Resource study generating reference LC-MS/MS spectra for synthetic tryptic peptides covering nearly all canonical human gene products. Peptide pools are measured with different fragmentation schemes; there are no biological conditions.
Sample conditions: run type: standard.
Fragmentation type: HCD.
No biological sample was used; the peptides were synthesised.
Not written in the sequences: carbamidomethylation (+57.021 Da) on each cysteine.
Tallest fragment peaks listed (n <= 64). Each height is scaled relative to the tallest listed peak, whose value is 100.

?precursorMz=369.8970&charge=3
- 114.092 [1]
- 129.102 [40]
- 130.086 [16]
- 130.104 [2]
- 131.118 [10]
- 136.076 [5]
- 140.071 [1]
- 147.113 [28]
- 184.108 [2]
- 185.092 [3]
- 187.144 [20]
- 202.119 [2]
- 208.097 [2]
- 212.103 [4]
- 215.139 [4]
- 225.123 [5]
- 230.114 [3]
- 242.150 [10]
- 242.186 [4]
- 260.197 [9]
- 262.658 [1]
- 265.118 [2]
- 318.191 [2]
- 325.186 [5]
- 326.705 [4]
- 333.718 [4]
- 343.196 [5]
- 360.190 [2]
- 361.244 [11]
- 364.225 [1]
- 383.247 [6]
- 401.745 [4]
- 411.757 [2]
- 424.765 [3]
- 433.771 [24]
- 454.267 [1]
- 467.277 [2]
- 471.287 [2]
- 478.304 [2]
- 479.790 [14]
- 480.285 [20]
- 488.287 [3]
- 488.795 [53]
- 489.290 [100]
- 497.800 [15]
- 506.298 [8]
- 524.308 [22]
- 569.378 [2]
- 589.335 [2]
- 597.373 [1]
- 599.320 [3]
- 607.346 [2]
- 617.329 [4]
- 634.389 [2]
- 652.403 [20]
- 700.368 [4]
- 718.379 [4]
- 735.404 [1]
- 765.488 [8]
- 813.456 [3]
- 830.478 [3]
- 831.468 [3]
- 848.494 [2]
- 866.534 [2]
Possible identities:
  IQTLKYTIK	99%
Molecular formula: C52H90N12O14; Theoretical neutral mass: 1106.6699 Da; Explained intensity: 82%; Order not fixed by the main ion series: none
Assignments:
129.10	y1-H2O
130.09	y1-NH3
130.10	y1-H2O isotope
136.08	Imm-Y
147.11	y1
187.14	internal TL-CO
202.12	internal QT-CO
212.10	internal QT-H2O
215.14	internal TL
225.12	b2-NH3
230.11	internal QT
242.15	b2
242.19	y2-H2O
260.20	y2
262.66	y4++
265.12	internal YT
318.19	y5-NH3++
325.19	b3-H2O
326.71	y5++
343.20	b3
361.24	y3
364.23	parent-NH3+++
383.25	y6++
424.77	y7-H2O++
433.77	y7++
488.80	y8-H2O++
489.29	y8-NH3++
497.80	y8++
506.30	y4-H2O
524.31	y4
634.39	y5-H2O
652.40	y5
765.49	y6
830.48	b7-H2O
831.47	b7-NH3
848.49	b7
866.53	y7